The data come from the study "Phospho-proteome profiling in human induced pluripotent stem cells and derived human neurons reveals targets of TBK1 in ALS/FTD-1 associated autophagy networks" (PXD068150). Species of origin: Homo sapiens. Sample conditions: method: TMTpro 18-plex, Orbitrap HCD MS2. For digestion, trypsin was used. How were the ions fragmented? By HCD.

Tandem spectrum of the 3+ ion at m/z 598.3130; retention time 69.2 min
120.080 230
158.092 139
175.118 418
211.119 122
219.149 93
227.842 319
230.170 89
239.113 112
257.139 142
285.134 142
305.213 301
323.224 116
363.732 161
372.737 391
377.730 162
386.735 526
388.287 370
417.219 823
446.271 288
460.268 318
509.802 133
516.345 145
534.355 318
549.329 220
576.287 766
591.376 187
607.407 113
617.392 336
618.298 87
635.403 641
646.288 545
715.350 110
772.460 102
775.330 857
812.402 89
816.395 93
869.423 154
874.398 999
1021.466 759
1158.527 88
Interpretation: [TMTpro]-KTTHFVEGGDAGNR
Certainty: 90%
Other contenders: K[TMTpro]TTHFVEGGDAGNR 10%
The site of the modification is ambiguous.
Modifications: a TMTpro tag on the N-terminus
Elemental formula: C70[13C]7H122N22[15N]2O25
Monoisotopic mass: 1791.9188 Da
Error: -0.9 ppm
Protein: Large ribosomal subunit protein uL30 (RPL7, P18124)
Protein positions: 223-236
Taxon: Homo sapiens
Observed mass: 1791.917 Da
Annotated peaks under the best match: y9 (874.398); y8 (775.330); y4 (417.219); y10 (1021.466); b3 (635.403); y7 (646.288); b4++ (386.735); y1 (175.118); b3-H2O (617.392); b5++ (460.268); b2 (534.355); intact tag (305.213); F immonium (120.080); b4-H2O++ (377.730); b2-H2O (516.345); int(HF-CO) (257.139); int(HF) (285.134); y1-NH3 (158.092); b6++ (509.802); int(TH-CO) (211.119); a3 (607.407); int(TH) (239.113); b4 (772.460); y11 (1158.527)